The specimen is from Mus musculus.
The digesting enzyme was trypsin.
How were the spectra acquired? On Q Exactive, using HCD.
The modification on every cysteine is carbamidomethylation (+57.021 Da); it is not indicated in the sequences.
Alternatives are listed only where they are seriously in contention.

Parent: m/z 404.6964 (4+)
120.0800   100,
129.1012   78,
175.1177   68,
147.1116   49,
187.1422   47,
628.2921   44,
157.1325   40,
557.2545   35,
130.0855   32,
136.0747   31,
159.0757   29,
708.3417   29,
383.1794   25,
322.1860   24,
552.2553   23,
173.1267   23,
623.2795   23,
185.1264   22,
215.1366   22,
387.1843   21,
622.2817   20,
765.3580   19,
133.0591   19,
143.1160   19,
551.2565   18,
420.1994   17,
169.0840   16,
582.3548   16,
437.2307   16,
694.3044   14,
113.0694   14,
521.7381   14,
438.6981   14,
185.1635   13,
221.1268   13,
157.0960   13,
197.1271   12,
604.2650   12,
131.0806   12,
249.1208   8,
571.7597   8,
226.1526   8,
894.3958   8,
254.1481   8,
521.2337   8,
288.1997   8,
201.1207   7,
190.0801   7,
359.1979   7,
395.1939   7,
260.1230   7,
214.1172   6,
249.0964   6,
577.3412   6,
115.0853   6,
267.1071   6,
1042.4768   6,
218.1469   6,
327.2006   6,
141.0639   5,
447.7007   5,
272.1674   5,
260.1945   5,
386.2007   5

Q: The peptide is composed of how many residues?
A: The peptide has 14 residues.

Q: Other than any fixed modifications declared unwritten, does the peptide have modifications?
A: No modification to report.

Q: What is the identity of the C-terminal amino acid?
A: R (arginine).

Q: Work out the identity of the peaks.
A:
175.1177	y1 +R
420.1994	y3 +NM
557.2545	y4 +H
628.2921	y5 +A
765.3580	y6 +H
383.1794	y6^2
894.3958	y7 +E
447.7007	y7^2
521.2337	y8^2 +F
571.7597	y9^2 +T
622.2817	y10^2 +T
159.0757	b2 +TG
260.1230	b3 +T
438.6981	y7-18^2
141.0639	b2-18
131.0806	a2
120.0800	immonium F

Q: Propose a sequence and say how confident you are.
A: TGTITTFEHAHNMR
Confidence: 99%

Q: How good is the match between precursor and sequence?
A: Since the calculated m/z is 404.6966, the error works out to -0.5 ppm.

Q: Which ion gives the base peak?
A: At m/z 120.0800: immonium F, corresponding to the immonium ion of phenylalanine.

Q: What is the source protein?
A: Elongation factor 2 (Eef2, P58252), residues 482 to 495.